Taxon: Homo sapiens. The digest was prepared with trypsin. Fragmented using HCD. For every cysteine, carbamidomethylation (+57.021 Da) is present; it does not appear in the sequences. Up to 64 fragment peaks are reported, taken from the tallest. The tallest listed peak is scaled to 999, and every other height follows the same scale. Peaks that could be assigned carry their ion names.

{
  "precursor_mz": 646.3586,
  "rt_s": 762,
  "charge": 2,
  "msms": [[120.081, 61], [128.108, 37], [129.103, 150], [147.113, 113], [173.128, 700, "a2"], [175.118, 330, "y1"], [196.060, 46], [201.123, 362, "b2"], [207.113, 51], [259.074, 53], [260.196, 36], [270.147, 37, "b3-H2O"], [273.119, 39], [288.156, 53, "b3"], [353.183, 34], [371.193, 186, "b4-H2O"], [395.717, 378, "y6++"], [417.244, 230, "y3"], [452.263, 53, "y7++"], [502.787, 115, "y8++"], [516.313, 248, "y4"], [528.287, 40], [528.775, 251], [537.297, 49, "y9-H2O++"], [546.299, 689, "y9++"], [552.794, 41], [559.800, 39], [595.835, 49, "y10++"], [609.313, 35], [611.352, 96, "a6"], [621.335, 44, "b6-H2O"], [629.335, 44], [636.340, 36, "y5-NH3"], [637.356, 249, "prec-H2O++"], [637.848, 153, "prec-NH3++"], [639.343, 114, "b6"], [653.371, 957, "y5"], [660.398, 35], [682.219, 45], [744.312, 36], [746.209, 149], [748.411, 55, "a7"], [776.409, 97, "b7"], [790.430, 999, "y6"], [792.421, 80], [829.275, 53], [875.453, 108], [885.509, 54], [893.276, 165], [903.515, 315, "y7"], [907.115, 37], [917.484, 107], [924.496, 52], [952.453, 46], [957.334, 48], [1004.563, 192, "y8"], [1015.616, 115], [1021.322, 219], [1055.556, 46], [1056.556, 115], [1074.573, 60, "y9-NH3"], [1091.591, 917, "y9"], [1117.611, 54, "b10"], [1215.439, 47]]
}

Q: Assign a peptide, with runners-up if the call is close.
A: TVSTLHHVLQ[Deamidated]R
Conf.: high
Alternative assignments: -

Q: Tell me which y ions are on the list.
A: y1, y3, y4, y5, y6, y7, y8, y9 and y10.